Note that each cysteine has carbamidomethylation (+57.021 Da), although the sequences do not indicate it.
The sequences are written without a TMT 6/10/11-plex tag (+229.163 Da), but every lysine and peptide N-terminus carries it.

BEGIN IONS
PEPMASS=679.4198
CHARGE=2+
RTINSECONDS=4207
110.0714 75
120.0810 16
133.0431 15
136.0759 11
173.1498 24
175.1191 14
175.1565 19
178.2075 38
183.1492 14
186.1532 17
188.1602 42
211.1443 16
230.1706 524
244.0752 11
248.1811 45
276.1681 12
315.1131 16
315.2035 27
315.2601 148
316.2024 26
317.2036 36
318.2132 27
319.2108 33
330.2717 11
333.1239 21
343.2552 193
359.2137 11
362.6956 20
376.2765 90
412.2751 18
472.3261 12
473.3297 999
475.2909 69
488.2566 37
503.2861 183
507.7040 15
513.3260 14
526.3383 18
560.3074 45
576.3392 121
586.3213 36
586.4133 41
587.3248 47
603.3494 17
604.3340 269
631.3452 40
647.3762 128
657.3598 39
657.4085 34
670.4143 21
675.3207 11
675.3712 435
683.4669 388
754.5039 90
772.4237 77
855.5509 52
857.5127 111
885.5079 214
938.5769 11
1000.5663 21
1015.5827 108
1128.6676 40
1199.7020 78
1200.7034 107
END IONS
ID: LCTAPLPK
ID confidence: 99%
Modifications: only the fixed ones | Elemental formula: C56[13C]8H110N12[15N]2O15S | Calculated mass: 1356.8205 Da | Share of listed intensity explained: 80% | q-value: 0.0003 | Source protein: Complement factor properdin (CFP, A0ABI7W0Q3) | Taxon: Felis catus
Fragment annotation: y1+ at 376.28, y2+ at 473.33, y3+ at 586.41, y4+ at 683.47, y5+ at 754.50, y6+ at 855.55, y7+ at 1015.58, b1+ at 343.26, b2+ at 503.29, b3+ at 604.33, b4+ at 675.37, b5+ at 772.42, b6+ at 885.51, b3-H2O+ at 586.32, b4-H2O+ at 657.36, a1+ at 315.26, a2+ at 475.29, a3+ at 576.34, a4+ at 647.38, a6+ at 857.51, precursor-H2O++ at 670.41, int PL-CO at 183.15, int PL at 211.14, int CTA-H2O at 315.11, int CTA at 333.12, immonium C(cam) at 133.04, cleaved tag at 230.17

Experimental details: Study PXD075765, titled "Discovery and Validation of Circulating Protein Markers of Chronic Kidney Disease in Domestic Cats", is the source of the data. Species of origin: Felis catus. The proteins had been digested by trypsin. Acquisition was done on Orbitrap Fusion Lumos.